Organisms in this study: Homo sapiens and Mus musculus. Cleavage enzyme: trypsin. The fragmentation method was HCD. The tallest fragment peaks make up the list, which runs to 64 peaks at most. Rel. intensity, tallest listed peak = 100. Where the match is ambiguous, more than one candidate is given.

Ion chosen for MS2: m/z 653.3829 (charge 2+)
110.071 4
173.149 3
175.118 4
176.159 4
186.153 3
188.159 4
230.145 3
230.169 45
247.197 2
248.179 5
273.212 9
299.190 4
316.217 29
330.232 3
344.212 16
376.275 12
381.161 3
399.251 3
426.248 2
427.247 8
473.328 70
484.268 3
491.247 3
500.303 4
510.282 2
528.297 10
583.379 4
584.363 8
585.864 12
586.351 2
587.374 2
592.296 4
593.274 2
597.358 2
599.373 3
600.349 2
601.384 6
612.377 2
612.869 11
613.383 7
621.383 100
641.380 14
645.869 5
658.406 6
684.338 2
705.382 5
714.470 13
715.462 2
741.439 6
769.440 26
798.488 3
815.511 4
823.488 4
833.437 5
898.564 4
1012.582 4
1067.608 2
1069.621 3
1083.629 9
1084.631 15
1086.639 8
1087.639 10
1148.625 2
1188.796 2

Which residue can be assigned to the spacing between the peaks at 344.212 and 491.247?
The residue mass of methionine (M) with oxidation is 147.035, which matches the gap of 147.035.

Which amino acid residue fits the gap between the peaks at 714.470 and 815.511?
The residue mass of threonine (T) is 101.048, which matches the gap of 101.041.

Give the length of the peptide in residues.
The peptide has 7 residues.

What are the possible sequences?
{"(+229.16)-NM(+15.99)TLQPK(+229.16)": 0.99}

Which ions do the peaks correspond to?
230.17 tag ion | 316.22 a1 | 344.21 b1 | 376.28 y1 | 427.25 b2-CH4SO | 473.33 y2 | 491.25 b2 | 528.30 b3-CH4SO | 583.38 y3-H2O | 584.36 y3-NH3 | 592.30 b3 | 601.38 y3 | 621.38 parent-CH4SO++ | 641.38 b4-CH4SO | 705.38 b4 | 714.47 y4 | 769.44 b5-CH4SO | 798.49 y5-NH3 | 815.51 y5 | 833.44 b5

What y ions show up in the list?
y1, y2, y3, y4 and y5.

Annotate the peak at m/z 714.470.
The peak at m/z 714.470 is the ion y4, which here means the last 4 residues (LQPK), charge 1+.

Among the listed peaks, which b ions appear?
b1, b2, b3, b4 and b5.